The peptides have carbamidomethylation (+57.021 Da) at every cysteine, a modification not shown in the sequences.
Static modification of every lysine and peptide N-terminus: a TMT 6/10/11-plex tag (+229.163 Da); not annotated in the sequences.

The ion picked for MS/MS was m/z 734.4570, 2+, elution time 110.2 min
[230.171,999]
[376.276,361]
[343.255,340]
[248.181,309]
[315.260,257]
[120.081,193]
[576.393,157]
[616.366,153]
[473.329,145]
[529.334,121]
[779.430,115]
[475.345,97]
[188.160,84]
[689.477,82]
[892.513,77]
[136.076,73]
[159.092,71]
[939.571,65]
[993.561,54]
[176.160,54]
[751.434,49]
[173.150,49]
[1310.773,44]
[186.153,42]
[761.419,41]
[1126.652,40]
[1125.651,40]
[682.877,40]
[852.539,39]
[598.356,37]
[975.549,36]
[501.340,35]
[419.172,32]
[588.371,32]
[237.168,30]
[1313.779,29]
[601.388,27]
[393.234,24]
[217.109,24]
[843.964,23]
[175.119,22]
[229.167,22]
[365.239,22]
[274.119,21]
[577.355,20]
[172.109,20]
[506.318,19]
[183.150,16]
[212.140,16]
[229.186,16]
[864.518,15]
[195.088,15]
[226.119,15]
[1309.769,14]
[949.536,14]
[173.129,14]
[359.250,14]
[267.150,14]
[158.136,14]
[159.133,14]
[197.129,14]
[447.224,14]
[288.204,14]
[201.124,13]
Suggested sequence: LWSYLTVK, probability 0.99
PTMs: only the fixed ones
Molecular formula: C66[13C]8H116N12[15N]2O16
Matched intensity: 70%
Cleavages seen: 7 of 7
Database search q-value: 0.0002
Order taken from the database: none
Fragment ions: tag ion = 230.171, y1 = 376.276, b1 = 343.255, a1 = 315.260, y3 = 576.393, b3 = 616.366, b2 = 529.334, b4 = 779.430, y2 = 475.345, y4 = 689.477, b5 = 892.513, imm. Y = 136.076, imm. W = 159.092, y6 = 939.571, b6 = 993.561, a4 = 751.434, b4-18 = 761.419, y7 M+1 = 1126.652, y7 = 1125.651, y5 = 852.539, b3-18 = 598.356, b6-18 = 975.549, a2 = 501.340, a3 = 588.371, WS internal = 274.119, a5 = 864.518, TV-28 internal = 173.129, y1-17 = 359.250, TV internal = 201.124

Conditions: The biological material was derived from Mus musculus. Sample details: material: spinal cord, Triton X-100 insoluble fraction; extract: 0.5% Triton X-100 insoluble fraction. The enzyme used for digestion was trypsin. The spectra were recorded on Orbitrap Fusion Lumos.